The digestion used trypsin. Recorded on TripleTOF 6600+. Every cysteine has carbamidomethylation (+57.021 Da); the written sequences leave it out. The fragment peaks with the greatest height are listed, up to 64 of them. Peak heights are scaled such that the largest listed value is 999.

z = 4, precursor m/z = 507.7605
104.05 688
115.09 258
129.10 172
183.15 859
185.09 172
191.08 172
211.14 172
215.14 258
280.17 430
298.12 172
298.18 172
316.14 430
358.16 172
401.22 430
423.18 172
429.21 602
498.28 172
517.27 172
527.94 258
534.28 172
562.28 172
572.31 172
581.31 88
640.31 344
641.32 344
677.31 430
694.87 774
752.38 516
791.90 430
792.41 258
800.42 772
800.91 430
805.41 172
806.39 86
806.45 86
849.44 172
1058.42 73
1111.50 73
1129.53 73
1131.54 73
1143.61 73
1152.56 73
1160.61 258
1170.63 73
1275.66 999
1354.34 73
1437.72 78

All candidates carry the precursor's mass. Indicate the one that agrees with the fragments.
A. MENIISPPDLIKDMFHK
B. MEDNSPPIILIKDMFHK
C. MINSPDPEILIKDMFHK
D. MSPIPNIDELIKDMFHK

Answer: D

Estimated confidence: very high, 99%
Identified fragments: [(104.05, "M immonium"), (191.08, "a2"), (211.14, "internal-PI"), (298.12, "b3-H2O"), (316.14, "b3"), (401.22, "a4"), (429.21, "b4"), (562.28, "y4"), (640.31, "b6"), (677.31, "y5"), (694.87, "y11++"), (791.90, "y13-NH3++"), (800.42, "y13++"), (805.41, "y6"), (1160.61, "y9"), (1275.66, "y10")]